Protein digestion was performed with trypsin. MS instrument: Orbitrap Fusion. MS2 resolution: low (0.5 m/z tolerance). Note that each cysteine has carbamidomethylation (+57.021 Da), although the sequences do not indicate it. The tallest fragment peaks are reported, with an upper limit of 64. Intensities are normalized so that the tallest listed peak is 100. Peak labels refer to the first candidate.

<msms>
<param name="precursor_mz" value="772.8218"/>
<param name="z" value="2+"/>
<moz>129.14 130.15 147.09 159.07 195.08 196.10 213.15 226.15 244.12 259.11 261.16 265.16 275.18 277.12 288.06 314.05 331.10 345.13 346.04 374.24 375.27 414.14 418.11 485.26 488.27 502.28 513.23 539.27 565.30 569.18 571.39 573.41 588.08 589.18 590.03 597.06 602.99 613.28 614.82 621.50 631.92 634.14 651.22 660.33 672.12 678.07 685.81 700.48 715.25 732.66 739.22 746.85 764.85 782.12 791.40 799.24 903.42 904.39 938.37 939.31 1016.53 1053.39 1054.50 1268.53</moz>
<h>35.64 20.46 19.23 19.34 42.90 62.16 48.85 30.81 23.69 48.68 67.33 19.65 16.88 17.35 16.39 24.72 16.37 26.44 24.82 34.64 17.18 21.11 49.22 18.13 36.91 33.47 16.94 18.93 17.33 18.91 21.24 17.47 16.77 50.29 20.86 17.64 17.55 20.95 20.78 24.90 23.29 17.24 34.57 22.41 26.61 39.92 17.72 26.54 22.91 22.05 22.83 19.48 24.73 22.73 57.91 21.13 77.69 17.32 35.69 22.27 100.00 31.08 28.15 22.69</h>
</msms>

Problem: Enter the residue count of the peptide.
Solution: The peptide is 12 residues long.

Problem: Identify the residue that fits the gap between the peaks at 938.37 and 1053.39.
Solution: gap=115.02; residue=aspartate (D); residue mass=115.03

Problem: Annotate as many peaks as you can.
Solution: 147.09 is y1, 261.16 is y2, 374.24 is y3, 502.28 is y4, 791.40 is y6, 938.37 is y7, 1053.39 is y8, 1268.53 is y10, 277.12 is b2, 129.14 is y1-H2O, 244.12 is y2-NH3, 485.26 is y4-NH3, 613.28 is y5-H2O, 259.11 is b2-H2O, 589.18 is b5-H2O, 590.03 is b5-H2O 13C, 939.31 is y7 13C

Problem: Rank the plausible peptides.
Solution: EM(ox)SQDFCEQINK (high, 99%)

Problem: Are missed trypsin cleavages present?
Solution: No.

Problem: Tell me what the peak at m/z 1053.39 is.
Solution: m/z 1053.39, ion y8, the last 8 residues (DFCEQINK), charge 1+.

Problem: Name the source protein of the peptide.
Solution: L-dopachrome isomerase (Tery_1915, Q114A4), residues 78 to 89.